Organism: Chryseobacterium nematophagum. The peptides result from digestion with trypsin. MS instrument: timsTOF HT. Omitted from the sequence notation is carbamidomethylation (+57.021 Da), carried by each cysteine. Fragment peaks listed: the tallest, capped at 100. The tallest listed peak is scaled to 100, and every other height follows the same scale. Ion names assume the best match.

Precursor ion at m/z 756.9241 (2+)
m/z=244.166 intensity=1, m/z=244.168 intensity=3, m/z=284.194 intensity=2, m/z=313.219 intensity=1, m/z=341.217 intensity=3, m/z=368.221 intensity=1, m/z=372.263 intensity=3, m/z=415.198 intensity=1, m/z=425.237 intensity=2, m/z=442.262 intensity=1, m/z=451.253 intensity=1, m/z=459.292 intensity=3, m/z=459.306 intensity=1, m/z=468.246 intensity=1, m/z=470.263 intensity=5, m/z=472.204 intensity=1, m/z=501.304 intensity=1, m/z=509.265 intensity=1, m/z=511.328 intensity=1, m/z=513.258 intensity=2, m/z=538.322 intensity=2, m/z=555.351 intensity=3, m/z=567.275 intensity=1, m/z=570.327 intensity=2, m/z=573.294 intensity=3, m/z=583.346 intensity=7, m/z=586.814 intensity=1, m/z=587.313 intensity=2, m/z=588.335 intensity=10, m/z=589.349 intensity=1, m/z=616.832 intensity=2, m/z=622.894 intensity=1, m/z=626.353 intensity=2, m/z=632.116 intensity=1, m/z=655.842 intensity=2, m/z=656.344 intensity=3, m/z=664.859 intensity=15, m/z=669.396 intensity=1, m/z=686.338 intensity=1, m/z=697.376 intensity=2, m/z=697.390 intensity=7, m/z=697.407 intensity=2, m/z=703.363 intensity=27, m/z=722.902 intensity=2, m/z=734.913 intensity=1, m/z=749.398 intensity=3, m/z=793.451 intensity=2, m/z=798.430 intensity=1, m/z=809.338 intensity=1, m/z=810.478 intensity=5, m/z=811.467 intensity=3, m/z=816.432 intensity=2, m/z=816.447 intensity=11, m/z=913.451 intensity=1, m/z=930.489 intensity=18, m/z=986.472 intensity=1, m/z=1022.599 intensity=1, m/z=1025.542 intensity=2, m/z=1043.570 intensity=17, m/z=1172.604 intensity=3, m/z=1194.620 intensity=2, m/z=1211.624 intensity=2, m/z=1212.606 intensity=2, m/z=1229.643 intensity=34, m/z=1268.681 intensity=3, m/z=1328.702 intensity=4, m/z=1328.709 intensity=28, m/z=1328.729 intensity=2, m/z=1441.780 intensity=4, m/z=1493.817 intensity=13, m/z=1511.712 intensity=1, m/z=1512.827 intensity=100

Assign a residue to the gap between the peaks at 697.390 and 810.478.
Peak-to-peak difference 113.088; matches leucine or isoleucine (L/I), residue mass 113.084.

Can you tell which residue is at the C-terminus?
That is lysine (K).

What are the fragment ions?
1512.827 (prec) | 1229.643 (y11) | 1328.709 (y12) | 703.363 (y6) | 930.489 (y8) | 1043.570 (y9) | 664.859 (y12^2) | 816.447 (y7) | 588.335 (y5) | 697.390 (b7) | 583.346 (b6) | 470.263 (b5) | 810.478 (b8) | 1441.780 (y13) | 341.217 (b4) | 1172.604 (y10) | 459.292 (y4) | 555.351 (a6) | 656.344 (y12-NH3^2) | 372.263 (y3) | 1212.606 (y11-NH3) | 1211.624 (y11-H2O) | 793.451 (b8-NH3) | 655.842 (y12-H2O^2) | 570.327 (y5-H2O) | 284.194 (b3) | 442.262 (y4-NH3) | 244.166 (y2) | 586.814 (y10^2) | 669.396 (a7) | 472.204 (internal NIN[Deamidated]E) | 798.430 (y7-H2O) | 686.338 (y6-NH3) | 913.451 (y8-NH3)

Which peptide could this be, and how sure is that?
{"ALVGELNIN[Deamidated]ESKPK": "secure"}

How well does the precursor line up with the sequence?
The mass error is +9.3 ppm, as the calculated m/z is 756.9170.